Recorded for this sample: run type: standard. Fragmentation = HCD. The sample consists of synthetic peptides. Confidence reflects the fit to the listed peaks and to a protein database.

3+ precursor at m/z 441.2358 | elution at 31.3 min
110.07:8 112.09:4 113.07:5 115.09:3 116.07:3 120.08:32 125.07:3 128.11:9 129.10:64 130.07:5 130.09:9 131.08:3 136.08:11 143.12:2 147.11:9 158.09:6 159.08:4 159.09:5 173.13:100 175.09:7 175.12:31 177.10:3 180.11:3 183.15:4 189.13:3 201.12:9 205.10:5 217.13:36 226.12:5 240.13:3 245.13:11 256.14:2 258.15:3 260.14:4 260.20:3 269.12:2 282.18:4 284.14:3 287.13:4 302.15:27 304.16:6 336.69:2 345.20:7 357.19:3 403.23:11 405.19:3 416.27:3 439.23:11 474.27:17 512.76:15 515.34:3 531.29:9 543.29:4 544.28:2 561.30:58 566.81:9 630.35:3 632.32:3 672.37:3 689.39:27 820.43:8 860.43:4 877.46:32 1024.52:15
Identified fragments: [(175.12, "y1"), (304.16, "y2"), (403.23, "y3"), (474.27, "y4"), (561.30, "y5"), (689.39, "y6"), (345.20, "y6 2+"), (820.43, "y7"), (877.46, "y8"), (439.23, "y8 2+"), (1024.52, "y9"), (512.76, "y9 2+"), (201.12, "b2"), (158.09, "y1-NH3"), (287.13, "y2-NH3"), (543.29, "y5-H2O"), (544.28, "y5-NH3"), (672.37, "y6-NH3"), (336.69, "y6-NH3 2+"), (860.43, "y8-NH3"), (173.13, "a2"), (131.08, "int SA-CO"), (159.08, "int SA"), (177.10, "int FG-CO"), (205.10, "int FG"), (217.13, "int PF-CO"), (240.13, "int SAV-H2O"), (245.13, "int PF"), (258.15, "int SAV"), (260.14, "int MK"), (302.15, "int PFG"), (112.09, "imm(R-NH3)"), (120.08, "imm(F)")]
Peptide: SIPFGMKSAVER (confidence 0.99)
Chemical formula: C58H96N16O17S | Calculated monoisotopic mass: 1320.6860 Da | Precursor mass error: -0.3 ppm | Explained intensity: 71% | Bonds covered: 10 of 11 | Precursor neutral mass: 1320.686 Da | Residues whose order the peaks leave open: S1-I2